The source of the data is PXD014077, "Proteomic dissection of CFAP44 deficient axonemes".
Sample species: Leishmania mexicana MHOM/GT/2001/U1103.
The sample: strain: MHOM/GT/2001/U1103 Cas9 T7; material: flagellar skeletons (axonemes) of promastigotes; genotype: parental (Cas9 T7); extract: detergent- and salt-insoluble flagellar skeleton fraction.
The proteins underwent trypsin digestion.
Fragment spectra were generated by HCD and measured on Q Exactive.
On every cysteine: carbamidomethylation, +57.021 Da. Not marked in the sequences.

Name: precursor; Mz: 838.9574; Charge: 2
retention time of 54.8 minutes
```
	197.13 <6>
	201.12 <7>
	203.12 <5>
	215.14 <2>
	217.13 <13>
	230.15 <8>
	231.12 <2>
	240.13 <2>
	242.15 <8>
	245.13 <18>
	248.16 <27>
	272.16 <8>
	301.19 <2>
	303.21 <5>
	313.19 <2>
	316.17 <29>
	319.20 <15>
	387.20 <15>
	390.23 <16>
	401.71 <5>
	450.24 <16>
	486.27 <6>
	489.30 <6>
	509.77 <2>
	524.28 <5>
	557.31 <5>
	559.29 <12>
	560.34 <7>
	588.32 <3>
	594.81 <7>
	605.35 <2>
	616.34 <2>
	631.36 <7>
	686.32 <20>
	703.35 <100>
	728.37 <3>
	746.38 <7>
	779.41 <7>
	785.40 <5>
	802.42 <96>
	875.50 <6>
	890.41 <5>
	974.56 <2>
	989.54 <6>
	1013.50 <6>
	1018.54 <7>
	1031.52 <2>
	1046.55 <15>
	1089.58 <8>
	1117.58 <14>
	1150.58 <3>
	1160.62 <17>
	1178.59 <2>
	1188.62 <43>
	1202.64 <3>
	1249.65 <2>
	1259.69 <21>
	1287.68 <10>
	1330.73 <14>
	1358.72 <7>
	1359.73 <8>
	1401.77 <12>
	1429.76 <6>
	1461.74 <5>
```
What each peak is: {"b7": 703.35, "b8": 802.42, "b12": 1188.62, "internal-PFA": 316.17, "y2": 248.16, "y13": 1259.69, "b7-NH3": 686.32, "internal-PF": 245.13, "a12": 1160.62, "b9++": 450.24, "y4": 390.23, "internal-PFAA": 387.20, "b10": 1046.55, "y3": 319.20, "b11": 1117.58, "internal-PF-CO": 217.13, "b11++": 559.29, "a15": 1401.77, "b13": 1287.68, "y11": 1089.58, "internal-AAV": 242.15, "y2-H2O": 230.15, "b14 isotope": 1359.73, "b14": 1358.72, "y6": 560.34, "a10": 1018.54, "b12++": 594.81, "b15": 1429.76, "internal-VP": 197.13, "internal-PFAAV": 486.27, "y9": 875.50, "y5": 489.30, "b8++": 401.71, "internal-PFAAVA": 557.31, "b8-NH3": 785.40, "b6": 588.32, "internal-AAVA": 313.19, "y3-H2O": 301.19, "y10": 974.56}
Match: RFGGAVDVPFAAVAATK - 99%
Modified residues: none; Explained intensity: 85%; Backbone bonds with an ion: 11 of 16; From protein: Soluble NSF attachment protein, SNAP family protein (LMXM_02_0310, E9AJJ4); Organism: Leishmania mexicana; Order taken from the database: R1-G4, A5-V6, T16-K17